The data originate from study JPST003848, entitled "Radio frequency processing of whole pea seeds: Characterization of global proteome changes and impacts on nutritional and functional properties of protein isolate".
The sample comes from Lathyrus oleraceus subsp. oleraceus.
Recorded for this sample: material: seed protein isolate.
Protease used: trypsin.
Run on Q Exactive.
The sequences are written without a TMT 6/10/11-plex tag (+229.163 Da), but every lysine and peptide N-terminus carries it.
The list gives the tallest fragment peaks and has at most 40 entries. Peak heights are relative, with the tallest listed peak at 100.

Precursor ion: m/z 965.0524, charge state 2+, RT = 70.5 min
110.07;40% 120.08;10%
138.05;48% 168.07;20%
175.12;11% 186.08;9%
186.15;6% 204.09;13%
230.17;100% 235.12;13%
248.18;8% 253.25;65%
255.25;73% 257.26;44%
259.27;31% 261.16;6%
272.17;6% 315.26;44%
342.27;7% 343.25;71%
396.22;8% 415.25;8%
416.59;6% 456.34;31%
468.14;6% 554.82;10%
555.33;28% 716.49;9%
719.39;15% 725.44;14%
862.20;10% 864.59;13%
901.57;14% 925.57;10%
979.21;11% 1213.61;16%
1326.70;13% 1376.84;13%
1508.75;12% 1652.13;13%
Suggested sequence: IIFIGQPINAQMAQR
How sure: 90%
Chemical formula: C84[13C]4H146N23[15N]O22S
Calculated monoisotopic mass: 1928.0869 Da
Error: +1.7 ppm
Bonds covered: 6 of 14
Order not fixed by the main ion series: G5-Q6, P7-Q14
Marked peaks:
110.07;40%(?) 120.08;10%(imm. F)
138.05;48%(?) 168.07;20%(?)
175.12;11%(y_1) 186.08;9%(?)
186.15;6%(?) 204.09;13%(?)
230.17;100%(cleaved tag) 235.12;13%(?)
248.18;8%(?) 253.25;65%(?)
255.25;73%(?) 257.26;44%(?)
259.27;31%(?) 261.16;6%(?)
272.17;6%(?) 315.26;44%(a_1)
342.27;7%(?) 343.25;71%(b_1)
396.22;8%(internal-IGQP) 415.25;8%(?)
416.59;6%(?) 456.34;31%(b_2)
468.14;6%(?) 554.82;10%(?)
555.33;28%(?) 716.49;9%(b_4)
719.39;15%(?) 725.44;14%(?)
862.20;10%(?) 864.59;13%(?)
901.57;14%(b_6) 925.57;10%(?)
979.21;11%(?) 1213.61;16%(y_11)
1326.70;13%(y_12) 1376.84;13%(?)
1508.75;12%(?) 1652.13;13%(?)